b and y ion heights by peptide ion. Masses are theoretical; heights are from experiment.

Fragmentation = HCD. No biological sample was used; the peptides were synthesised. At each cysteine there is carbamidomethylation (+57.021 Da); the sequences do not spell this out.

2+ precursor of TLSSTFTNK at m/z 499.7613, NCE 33
147.113	39	y1+
215.139	44	b2+
261.156	15	y2+
302.171	3	b3+
362.203	15	y3+
509.272	15	y4+
610.320	10	y5+
697.352	18	y6+
784.384	100	y7+
897.468	5	y8+

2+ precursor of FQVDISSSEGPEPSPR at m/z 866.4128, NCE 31
175.119	2	y1+
272.172	10	y2+
276.134	100	b2+
359.204	2	y3+
375.203	9	b3+
456.257	44	y4+
490.230	18	b4+
585.299	2	y5+
603.314	3	b5+
682.352	10	y6+
690.346	1	b6+
739.373	36	y7+
864.410	1	b8+
868.416	10	y8+
955.448	15	y9+
1042.480	25	y10+
1050.474	1	b10+
1129.512	69	y11+
1242.596	19	y12+
1276.569	1	b12+
1357.623	33	y13+
1456.691	32	y14+

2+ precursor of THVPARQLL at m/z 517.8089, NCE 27
132.102	1	y1+
239.114	61	b2+
245.186	1	y2+
331.690	1	b6++
338.182	54	b3+
349.221	1	y6++
395.720	1	b7++
398.756	1	y7++
452.262	5	b8++
467.285	5	y8++
529.346	1	y4+
600.383	1	y5+
662.373	1	b6+
697.436	100	y6+
790.432	1	b7+
796.504	34	y7+
903.516	1	b8+
933.563	1	y8+

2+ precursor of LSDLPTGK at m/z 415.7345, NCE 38
147.113	16	y1+
201.123	15	b2+
204.134	31	y2+
305.182	19	y3+
316.150	11	b3+
402.235	100	y4+
515.319	20	y5+
630.346	9	y6+
717.378	17	y7+